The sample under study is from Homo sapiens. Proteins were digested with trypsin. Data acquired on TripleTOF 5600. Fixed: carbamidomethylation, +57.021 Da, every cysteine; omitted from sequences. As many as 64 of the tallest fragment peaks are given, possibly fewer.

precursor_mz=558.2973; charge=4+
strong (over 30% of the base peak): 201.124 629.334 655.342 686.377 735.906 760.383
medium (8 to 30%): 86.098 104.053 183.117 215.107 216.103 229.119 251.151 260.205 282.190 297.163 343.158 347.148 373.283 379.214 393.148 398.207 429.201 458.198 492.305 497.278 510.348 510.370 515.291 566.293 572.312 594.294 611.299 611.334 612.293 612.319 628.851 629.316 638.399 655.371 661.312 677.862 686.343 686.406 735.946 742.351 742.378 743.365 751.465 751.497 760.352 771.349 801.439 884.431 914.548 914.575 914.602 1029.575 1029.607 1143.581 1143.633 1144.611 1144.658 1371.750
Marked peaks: y(3) +ILK = 373.283, y(4) +H = 510.348, y(5) +Q = 638.399, y(6) +L = 751.497, y(7) +Y = 914.548, y(8) +D = 1029.575, y(9) +N = 1143.633, y(9)^2 = 572.312, y(10)^2 +L = 628.851, y(11) +D = 1371.750, y(11)^2 = 686.377, y(12)^2 +V = 735.906, y(13)^2 +M = 801.439, b(2) +VT = 201.124, b(5) +VNT = 515.291, b(6) +N = 629.334, b(7) +M = 760.352, y(11)-NH3^2 = 677.862, b(2)-H2O = 183.117, b(5)-H2O = 497.278, b(6)-NH3 = 612.293, b(7)-H2O = 742.351, DL internal = 229.119, HI internal = 251.151, LQH internal = 379.214, imm L/I = 86.098, imm M = 104.053
Peptide call: VTVNTNMVDLNDYLQHILK
Confidence: 0.99
PTMs: none; Intensity explained: 55%; Bonds covered: 13 of 18; Protein's organism: Homo sapiens; Stretches of unproven order: V1-T2, V3-T5, I17-K19